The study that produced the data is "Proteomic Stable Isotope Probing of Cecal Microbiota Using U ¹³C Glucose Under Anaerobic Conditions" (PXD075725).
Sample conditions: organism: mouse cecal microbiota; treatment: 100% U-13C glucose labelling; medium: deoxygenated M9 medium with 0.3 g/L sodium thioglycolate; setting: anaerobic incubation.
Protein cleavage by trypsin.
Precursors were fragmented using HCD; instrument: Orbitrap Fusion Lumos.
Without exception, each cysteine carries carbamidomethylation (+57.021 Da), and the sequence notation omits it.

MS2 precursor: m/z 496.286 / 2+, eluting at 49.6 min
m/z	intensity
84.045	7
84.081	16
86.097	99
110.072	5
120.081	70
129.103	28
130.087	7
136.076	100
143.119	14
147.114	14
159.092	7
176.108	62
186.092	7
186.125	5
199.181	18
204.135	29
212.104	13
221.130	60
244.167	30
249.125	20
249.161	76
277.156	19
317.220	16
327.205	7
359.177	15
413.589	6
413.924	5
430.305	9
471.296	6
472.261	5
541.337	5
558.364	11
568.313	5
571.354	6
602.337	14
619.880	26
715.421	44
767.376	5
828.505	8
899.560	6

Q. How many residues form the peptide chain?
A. Number of residues: 8.

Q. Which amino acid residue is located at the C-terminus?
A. That is lysine (K).

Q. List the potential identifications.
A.
1. YLLMNLPK (99%)

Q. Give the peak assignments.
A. Imm-K-17 84.08; Imm-L/I 86.10; y1-18 129.10; y1-17 130.09; Imm-Y 136.08; y1 147.11; y2 244.17; a2 249.16; b2 277.16; int(LMN) 359.18; y4 471.30; int(LLMN) 472.26; y5 602.34; y6 715.42; y7 828.51
Another precursor seems to contribute: FTPNKDLIQIIGK (3+, m/z 496.29): y2 204.14; b2 249.13; y3 317.22; y4 430.31; y5 558.36; y8 899.56